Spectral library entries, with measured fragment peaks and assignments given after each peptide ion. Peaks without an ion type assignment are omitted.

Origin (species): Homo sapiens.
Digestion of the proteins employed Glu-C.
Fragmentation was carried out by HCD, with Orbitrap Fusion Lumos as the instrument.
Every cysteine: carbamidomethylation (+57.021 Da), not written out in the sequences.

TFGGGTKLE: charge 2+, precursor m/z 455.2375
ion 84.045: 5.5 immonium E-H2O,
ion 84.081: 12.0 immonium K-NH3,
ion 86.097: 9.3 immonium L/I,
ion 102.055: 3.9 immonium E,
ion 120.081: 21.3 immonium F,
ion 130.050: 4.5 y1-H2O,
ion 148.061: 9.5 y1,
ion 177.102: 5.4 internal-FG-CO,
ion 205.097: 2.9 internal-FG,
ion 221.129: 100.0 a2,
ion 230.150: 4.4 internal-TK,
ion 249.124: 9.9 b2,
ion 261.145: 2.1 y2,
ion 273.120: 6.0 internal-GGGT,
ion 389.240: 5.8 y3,
ion 547.309: 2.4 y5,
ion 604.331: 5.4 y6,
ion 643.343: 3.0 y7-H2O,
ion 661.352: 35.3 y7
Match confidence: high